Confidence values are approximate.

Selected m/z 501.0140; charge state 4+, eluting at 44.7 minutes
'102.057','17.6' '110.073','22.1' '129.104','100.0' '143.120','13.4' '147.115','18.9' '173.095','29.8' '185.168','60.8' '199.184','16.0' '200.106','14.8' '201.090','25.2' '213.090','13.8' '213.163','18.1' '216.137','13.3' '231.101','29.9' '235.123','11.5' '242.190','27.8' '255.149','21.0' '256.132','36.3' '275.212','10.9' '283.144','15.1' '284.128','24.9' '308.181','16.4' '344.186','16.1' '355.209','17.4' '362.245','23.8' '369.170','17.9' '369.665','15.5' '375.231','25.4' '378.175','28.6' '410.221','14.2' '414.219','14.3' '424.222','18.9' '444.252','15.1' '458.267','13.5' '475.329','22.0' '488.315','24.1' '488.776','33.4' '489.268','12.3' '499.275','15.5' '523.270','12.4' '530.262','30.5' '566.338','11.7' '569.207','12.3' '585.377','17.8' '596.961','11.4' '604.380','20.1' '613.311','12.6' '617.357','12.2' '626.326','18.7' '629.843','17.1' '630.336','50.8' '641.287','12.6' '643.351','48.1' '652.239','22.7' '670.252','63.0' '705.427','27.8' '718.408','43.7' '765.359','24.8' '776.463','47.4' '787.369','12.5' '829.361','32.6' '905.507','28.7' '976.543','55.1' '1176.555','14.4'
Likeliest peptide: IVAQYHIPHISTGDM[Oxidation]FR
Estimated probability: 60%
Other contenders: none of these 40%
Precursor neutral mass: 2000.027 Da
Peak annotations:
- 829.361: y7
- 1176.555: y10 +PHI
- 596.961: y15+++
- 213.163: b2 +IV
- 185.168: a2
- 110.073: immonium H

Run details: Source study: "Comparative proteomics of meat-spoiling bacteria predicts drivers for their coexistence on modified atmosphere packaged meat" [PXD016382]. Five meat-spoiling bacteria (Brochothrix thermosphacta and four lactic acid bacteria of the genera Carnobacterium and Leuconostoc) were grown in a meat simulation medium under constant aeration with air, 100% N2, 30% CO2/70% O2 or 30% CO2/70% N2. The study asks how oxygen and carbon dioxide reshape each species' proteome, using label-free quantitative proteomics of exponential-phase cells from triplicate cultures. Recorded for this sample: material: bacterial cells; medium: meat simulation medium; time: exponential growth phase. Digestion of the proteins employed trypsin. Acquisition: HCD on Q Exactive HF-X.